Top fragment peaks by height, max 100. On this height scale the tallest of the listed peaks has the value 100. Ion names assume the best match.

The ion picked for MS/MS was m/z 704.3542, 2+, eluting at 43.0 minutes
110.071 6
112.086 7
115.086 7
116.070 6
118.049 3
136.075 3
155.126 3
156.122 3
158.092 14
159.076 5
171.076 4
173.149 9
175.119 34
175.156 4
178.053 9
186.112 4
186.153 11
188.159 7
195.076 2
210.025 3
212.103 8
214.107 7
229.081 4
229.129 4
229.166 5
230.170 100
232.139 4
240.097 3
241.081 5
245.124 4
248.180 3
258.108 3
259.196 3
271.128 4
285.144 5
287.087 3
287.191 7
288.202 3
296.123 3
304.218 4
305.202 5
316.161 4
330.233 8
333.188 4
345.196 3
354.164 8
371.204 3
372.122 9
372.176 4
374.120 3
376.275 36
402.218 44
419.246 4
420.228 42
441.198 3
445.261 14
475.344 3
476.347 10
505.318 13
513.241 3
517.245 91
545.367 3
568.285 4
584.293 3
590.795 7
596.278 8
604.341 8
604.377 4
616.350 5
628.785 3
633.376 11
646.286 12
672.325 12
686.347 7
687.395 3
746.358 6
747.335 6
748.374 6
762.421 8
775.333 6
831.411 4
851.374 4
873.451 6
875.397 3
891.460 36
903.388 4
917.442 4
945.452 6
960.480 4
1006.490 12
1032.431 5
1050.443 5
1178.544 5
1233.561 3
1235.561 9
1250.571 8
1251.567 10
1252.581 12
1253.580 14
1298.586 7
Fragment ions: y(1) +K(+229.16) 376.275 | y(2) +E 505.318 | y(3) +Q 633.376 | y(4) +E 762.421 | y(5) +E 891.460 | y(6) +N(+0.98) 1006.490 | b(1) +(+229.16)-G 287.191 | b(2) +D 402.218 | b(3) +N(+0.98) 517.245 | b(4) +E 646.286 | b(5) +E 775.333 | b(6) +Q 903.388 | b(7) +E 1032.431 | y(3)-NH3 616.350 | y(5)-H2O 873.451 | a(1) 259.196 | a(5) 747.335 | a(6) 875.397 | internal-N(+0.98)EE 374.120 | intact tag 230.170
Best candidate: (+229.16)-GDN(+0.98)EEQEK(+229.16)
Certainty: almost certain
Modified residues: a TMT 6/10/11-plex tag on the N-terminus, deamidation on N3 and a TMT 6/10/11-plex tag on K8
Calculated monoisotopic mass: 1406.6931 Da
Bond coverage: 7 of 7
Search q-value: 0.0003
Measured neutral mass: 1406.694 Da
Residues the ladder does not order: none

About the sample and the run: Taxonomy: Homo sapiens. Sample details: strain: KKU-055; material: biliary tract cancer cells; extract: whole proteome. Digestion was done with trypsin. Mass spectrometer: Q Exactive.